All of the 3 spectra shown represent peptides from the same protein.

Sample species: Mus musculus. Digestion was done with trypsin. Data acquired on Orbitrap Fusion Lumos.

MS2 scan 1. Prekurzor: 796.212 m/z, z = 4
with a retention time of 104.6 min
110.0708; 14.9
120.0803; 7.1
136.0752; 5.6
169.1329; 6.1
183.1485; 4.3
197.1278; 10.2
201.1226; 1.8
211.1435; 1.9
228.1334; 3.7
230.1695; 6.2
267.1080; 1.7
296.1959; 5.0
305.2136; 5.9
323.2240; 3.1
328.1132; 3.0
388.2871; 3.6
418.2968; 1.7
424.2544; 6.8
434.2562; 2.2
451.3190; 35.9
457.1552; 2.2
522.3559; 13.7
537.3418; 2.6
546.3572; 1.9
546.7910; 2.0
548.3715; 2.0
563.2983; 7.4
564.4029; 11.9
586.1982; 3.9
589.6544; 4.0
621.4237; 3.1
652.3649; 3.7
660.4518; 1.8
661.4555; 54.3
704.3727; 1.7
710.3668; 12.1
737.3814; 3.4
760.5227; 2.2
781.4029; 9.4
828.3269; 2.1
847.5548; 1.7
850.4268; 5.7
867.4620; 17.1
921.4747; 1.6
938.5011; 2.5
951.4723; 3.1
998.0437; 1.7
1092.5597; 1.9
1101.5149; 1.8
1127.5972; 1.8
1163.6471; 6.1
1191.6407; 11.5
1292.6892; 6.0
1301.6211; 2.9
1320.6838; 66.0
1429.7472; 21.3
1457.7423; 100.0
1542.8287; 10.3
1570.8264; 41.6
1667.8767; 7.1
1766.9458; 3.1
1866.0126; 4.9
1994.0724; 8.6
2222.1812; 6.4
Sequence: [TMTpro]-RYQDAPGVEHIPVVQIDLSVPLK[TMTpro], almost certain, 99%
Assigned peaks:
  1457.7423 b10
  1320.6838 b9
  661.4555 y3
  1570.8264 b11
  451.3190 y1
  1429.7472 a10
  867.4620 b4
  110.0708 Imm-H
  564.4029 y2
  1191.6407 b8
  1542.8287 a11
  197.1278 internal PV
  1994.0724 b15
  1667.8767 b12
  424.2544 internal PVVQ
  2222.1812 b17
  169.1329 internal PV-CO
  1163.6471 a8
  1292.6892 a9
  305.2136 intact tag
  136.0752 Imm-Y
  296.1959 internal PVV
  1866.0126 b14
  183.1485 internal IP-CO
  589.6544 b13 3+
  228.1334 internal VQ
  652.3649 internal PVVQID
  1766.9458 b13
  537.3418 internal PVVQI
  938.5011 b5
  760.5227 y4
  546.7910 b7 2+
  211.1435 internal IP
  201.1226 internal LS
  847.5548 y5
  267.1080 internal EH
  921.4747 b5-NH3

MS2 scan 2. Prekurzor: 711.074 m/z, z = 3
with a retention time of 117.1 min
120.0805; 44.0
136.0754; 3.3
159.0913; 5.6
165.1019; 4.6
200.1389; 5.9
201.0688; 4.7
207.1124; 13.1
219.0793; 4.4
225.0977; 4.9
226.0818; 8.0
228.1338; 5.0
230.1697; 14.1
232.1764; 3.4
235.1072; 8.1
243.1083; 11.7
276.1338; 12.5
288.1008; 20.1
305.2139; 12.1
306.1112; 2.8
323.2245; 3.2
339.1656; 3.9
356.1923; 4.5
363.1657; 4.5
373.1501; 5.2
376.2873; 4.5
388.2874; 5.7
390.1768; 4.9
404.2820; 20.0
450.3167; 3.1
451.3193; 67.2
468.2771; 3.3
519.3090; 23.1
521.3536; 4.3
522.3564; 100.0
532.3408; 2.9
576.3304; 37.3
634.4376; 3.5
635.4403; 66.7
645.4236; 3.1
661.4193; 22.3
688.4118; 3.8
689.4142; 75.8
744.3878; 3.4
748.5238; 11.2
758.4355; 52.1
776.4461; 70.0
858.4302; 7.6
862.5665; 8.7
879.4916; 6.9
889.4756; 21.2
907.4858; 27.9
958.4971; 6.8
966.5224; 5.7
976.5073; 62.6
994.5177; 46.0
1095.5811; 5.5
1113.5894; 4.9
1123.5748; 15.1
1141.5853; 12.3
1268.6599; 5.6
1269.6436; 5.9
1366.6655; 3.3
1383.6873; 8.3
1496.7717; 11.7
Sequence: [TMTpro]-VDGISMSFQNLLAK[TMTpro], almost certain, 99%
Assigned peaks:
  522.3564 y2
  689.4142 b4
  776.4461 b5
  451.3193 y1
  635.4403 y3
  976.5073 b7-H2O
  758.4355 b5-H2O
  994.5177 b7
  120.0805 Imm-F
  576.3304 b3
  907.4858 b6
  519.3090 b2
  661.4193 a4
  889.4756 b6-H2O
  288.1008 internal SMS-H2O
  404.2820 b1
  1123.5748 b8-H2O
  207.1124 internal SF-CO
  276.1338 internal FQ
  1141.5853 b8
  305.2139 intact tag
  1496.7717 b11
  243.1083 internal QN
  748.5238 y4
  862.5665 y5
  1383.6873 b10
  235.1072 internal SF
  879.4916 a6
  200.1389 internal NL-CO
  1269.6436 b9
  966.5224 a7
  228.1338 internal NL
  390.1768 internal FQN
  1113.5894 a8
  201.0688 internal SM-H2O
  376.2873 a1
  363.1657 internal SFQ
  356.1923 internal QNL
  219.0793 internal SM
  1366.6655 b10-NH3
  306.1112 internal SMS

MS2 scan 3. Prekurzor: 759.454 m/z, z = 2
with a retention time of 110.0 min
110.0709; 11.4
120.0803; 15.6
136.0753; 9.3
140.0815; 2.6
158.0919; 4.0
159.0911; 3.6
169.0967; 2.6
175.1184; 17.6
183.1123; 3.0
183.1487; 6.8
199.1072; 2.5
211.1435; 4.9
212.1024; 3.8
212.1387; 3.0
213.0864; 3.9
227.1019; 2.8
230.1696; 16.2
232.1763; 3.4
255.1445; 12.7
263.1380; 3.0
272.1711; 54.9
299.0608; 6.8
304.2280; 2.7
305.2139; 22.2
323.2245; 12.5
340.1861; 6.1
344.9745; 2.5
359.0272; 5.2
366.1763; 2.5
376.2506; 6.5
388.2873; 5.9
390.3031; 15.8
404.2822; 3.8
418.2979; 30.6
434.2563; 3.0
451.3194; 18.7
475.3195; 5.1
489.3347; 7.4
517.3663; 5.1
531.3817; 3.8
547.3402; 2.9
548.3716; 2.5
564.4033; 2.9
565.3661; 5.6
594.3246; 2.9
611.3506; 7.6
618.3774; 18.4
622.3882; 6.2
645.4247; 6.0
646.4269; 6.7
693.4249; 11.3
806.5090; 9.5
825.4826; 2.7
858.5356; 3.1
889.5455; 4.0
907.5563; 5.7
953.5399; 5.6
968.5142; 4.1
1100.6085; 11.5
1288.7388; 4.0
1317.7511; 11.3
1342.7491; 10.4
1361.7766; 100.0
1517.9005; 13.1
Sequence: [TMTpro]-LFGALTPLEPR, almost certain, 99%
Assigned peaks:
  272.1711 y2
  418.2979 b1
  305.2139 intact tag
  175.1184 y1
  390.3031 a1
  120.0803 Imm-F
  1517.9005 parent
  255.1445 y2-NH3
  1100.6085 y10
  693.4249 b4
  806.5090 b5
  611.3506 y5
  622.3882 b3
  340.1861 internal PLE
  907.5563 b6
  565.3661 b2
  953.5399 y9
  158.0919 y1-NH3
  889.5455 b6-H2O
  594.3246 y5-NH3
  825.4826 y7

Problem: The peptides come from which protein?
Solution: AP-3 complex subunit delta-1 (Ap3d1, O54774).

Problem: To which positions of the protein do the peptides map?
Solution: LFGALTPLEPR (244-254), RYQDAPGVEHIPVVQIDLSVPLK (692-714), VDGISMSFQNLLAK (1120-1133).

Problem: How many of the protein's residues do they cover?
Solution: Coverage by residue: 48 of 1199 (4%).